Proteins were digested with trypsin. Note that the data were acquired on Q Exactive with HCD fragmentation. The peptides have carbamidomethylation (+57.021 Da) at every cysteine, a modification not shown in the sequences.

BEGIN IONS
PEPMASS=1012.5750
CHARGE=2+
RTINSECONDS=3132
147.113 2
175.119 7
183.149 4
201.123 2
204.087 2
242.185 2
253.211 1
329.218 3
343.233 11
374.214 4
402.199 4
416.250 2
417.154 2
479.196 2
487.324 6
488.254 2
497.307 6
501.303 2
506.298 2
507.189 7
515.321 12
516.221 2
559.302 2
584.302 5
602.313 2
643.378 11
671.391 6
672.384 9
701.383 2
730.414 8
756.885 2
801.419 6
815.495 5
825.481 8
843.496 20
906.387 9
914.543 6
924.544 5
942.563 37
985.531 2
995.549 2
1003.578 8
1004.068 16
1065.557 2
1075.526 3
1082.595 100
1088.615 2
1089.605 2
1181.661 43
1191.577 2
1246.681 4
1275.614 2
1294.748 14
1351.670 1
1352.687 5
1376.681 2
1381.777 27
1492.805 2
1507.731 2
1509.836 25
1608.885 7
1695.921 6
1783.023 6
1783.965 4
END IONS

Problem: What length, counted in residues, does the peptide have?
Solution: The peptide has 19 residues.

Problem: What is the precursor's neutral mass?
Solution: 2023.135 Da, i.e. (m/z − 1.00728) × 2.

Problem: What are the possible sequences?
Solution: KISSVQSIVPALELANAQR
Confidence in the match: 99%

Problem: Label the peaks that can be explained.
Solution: y1 at 175.119, int. IS at 201.123, b2 at 242.185, b3 at 329.218, y3 at 374.214, int. SSVQ at 402.199, b4 at 416.250, a5 at 487.324, y4 at 488.254, b5-H2O at 497.307, b5 at 515.321, y5 at 559.302, b6 at 643.378, y6 at 672.384, b7 at 730.414, y7 at 801.419, a8 at 815.495, b8-H2O at 825.481, b8 at 843.496, b9-H2O at 924.544, b9 at 942.563, y9 at 985.531, prec-H2O^2 at 1003.578, prec-NH3^2 at 1004.068, y10-NH3 at 1065.557, y10 at 1082.595, y11 at 1181.661, y12 at 1294.748, y13 at 1381.777, y14-NH3 at 1492.805, y14 at 1509.836, y15 at 1608.885, y16 at 1695.921

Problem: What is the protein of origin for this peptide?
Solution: Heat shock protein 60 (PSYICH_LOCUS5793, A0A9P0CME0), residues 250 to 268.